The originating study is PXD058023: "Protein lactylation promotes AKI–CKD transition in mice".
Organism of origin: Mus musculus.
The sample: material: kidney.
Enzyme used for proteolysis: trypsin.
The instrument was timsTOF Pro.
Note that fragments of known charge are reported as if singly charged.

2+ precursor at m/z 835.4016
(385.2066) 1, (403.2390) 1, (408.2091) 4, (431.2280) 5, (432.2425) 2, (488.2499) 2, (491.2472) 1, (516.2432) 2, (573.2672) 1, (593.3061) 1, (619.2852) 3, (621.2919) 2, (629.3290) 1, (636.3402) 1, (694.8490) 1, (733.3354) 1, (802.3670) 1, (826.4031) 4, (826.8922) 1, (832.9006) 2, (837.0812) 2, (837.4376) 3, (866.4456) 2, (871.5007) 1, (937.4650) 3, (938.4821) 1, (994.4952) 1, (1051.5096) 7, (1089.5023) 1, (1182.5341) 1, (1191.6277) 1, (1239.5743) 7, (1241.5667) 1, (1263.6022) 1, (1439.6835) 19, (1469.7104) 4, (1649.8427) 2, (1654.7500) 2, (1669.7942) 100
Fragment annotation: 408.2091 y4 | 866.4456 y8 | 937.4650 y9 +A | 994.4952 y10 +G | 1051.5096 y11 +G | 1182.5341 y12 +M | 1239.5743 y13 +G | 1439.6835 y14 +K(lac) | 431.2280 b3 +MVK(lac) | 488.2499 b4 +G | 619.2852 b5 +M | 733.3354 b7 +GG | 573.2672 b11-H2O++ | 403.2390 a3 | 826.4031 prec-H2O++ | 826.8922 prec-NH3++ | 1669.7942 prec
Hits: {"MVK(lac)GMGGAMDLVSSSK": "moderate, 75%"}
Precursor neutral mass: 1668.789 Da